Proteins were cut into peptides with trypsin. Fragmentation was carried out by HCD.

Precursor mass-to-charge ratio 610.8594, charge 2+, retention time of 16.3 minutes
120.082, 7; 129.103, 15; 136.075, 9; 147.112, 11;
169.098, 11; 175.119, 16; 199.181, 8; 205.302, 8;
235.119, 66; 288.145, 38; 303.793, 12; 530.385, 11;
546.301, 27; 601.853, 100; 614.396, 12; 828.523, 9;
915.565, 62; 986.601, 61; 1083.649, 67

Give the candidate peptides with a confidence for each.
1) HPASTLLVAGVR	99%

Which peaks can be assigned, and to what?
y1 = 175.119 | y6 = 614.396 | y8 = 828.523 | y9 = 915.565 | y10 = 986.601 | y11 = 1083.649 | b2 = 235.119 | b3-18 = 288.145 | precursor-18^2 = 601.853 | internal-PA = 169.098

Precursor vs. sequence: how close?
We calculate m/z 610.8591, so the error is +0.4 ppm.

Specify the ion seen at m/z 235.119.
Identity of m/z 235.119: b2 - the first 2 residues (HP), charge 1+.

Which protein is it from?
Quinolinate synthase (nadA, Q8X963), residues 78 to 89.

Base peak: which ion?
You are looking at precursor-18^2 at m/z 601.853, which corresponds to the whole peptide after loss of water.